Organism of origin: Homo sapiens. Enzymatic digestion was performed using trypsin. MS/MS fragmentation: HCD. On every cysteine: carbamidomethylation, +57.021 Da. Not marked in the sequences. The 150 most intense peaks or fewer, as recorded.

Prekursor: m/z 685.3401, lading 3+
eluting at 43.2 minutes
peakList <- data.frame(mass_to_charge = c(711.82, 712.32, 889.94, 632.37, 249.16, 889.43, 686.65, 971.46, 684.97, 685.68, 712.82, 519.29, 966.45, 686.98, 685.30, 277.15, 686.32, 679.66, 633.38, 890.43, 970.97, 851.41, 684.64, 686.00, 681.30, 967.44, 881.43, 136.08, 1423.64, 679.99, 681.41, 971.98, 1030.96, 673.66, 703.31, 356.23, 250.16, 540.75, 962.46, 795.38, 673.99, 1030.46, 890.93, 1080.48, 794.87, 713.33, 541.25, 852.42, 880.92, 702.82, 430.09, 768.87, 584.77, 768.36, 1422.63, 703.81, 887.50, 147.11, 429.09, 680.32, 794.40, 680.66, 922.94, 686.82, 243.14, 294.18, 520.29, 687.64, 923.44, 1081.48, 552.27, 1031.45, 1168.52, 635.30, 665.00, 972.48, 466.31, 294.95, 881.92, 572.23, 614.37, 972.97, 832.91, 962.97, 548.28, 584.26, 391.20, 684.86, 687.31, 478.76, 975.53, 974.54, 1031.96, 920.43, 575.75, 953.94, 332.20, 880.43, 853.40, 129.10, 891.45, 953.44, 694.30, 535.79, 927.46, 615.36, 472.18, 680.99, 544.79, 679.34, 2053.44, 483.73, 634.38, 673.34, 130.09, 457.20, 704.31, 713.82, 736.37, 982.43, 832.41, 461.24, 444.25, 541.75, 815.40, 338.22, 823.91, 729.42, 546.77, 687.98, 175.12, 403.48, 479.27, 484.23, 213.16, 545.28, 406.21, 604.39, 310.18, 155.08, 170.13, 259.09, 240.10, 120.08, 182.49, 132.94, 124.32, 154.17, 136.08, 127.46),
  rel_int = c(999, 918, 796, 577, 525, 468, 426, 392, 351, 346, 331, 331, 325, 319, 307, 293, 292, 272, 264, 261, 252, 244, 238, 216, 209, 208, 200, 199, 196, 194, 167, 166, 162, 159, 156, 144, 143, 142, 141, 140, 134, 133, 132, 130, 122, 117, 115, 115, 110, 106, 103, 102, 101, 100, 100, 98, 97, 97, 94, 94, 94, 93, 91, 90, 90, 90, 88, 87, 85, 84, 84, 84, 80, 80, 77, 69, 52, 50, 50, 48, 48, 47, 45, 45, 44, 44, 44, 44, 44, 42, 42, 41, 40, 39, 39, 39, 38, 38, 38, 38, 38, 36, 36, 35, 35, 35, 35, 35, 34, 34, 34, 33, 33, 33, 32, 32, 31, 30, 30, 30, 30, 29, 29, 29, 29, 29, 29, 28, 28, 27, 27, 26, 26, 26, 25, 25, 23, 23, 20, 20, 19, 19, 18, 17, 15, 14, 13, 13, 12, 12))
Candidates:
1) IYNKIPGTSNN(+0.98)GLEEEFK - confident
PTMs: deamidation on N11 | Elemental formula: C91H140N22O32 | Precursor error: -0.9 ppm | Intensity explained: 60% | Cleavages seen: 15 of 17 | Species: Homo sapiens
Ions assigned: 120.08 Imm-F, 129.10 y1-H2O, 130.09 y1-NH3, 136.08 Imm-Y, 147.11 y1, 155.08 int(PG), 243.14 int(NK), 249.16 a2, 250.16 a2 13C, 277.15 b2, 294.18 y2, 356.23 int(NKI), 391.20 b3, 406.21 int(YNK), 444.25 b8 2+, 457.20 int(PGTSN), 478.76 b9-H2O 2+, 479.27 b9-H2O 2+ 13C, 483.73 y8 2+, 484.23 y8 2+ 13C, 519.29 b4, 520.29 b4 13C, 535.79 b10-H2O 2+, 540.75 y9 2+, 541.25 y9 2+ 13C, 541.75 y9 2+ 13C2, 544.79 b10 2+, 552.27 y4, 572.23 int(PGTSNN(+0.98)), 575.75 y10-NH3 2+, 584.26 y10 2+, 614.37 b5-H2O, 632.37 b5, 633.38 b5 13C, 634.38 b5 13C2, 679.34 precursor-H2O 3+, 679.66 precursor-NH3 3+, 681.30 y5, 702.82 y13-H2O 2+, 703.31 y13-NH3 2+, 703.81 y13-NH3 2+ 13C, 704.31 y13-NH3 2+ 13C2, 711.82 y13 2+, 712.32 y13 2+ 13C, 712.82 y13 2+ 13C2, 713.33 y13 2+ 13C3, 729.42 b6, 768.36 y14 2+, 768.87 y14 2+ 13C, 794.40 y6, 832.41 y15 2+, 832.91 y15 2+ 13C, 851.41 y7, 852.42 y7 13C, 880.43 y16-H2O 2+, 880.92 b16 2+, 881.43 b16 2+ 13C, 887.50 b8, 889.43 y16 2+, 889.94 y16 2+ 13C, 890.43 y16 2+ 13C2, 890.93 y16 2+ 13C3, 962.46 y17-NH3 2+, 962.97 y17-NH3 2+ 13C, 966.45 y8, 970.97 y17 2+, 974.54 b9, 1080.48 y9, 1081.48 y9 13C, 1422.63 y13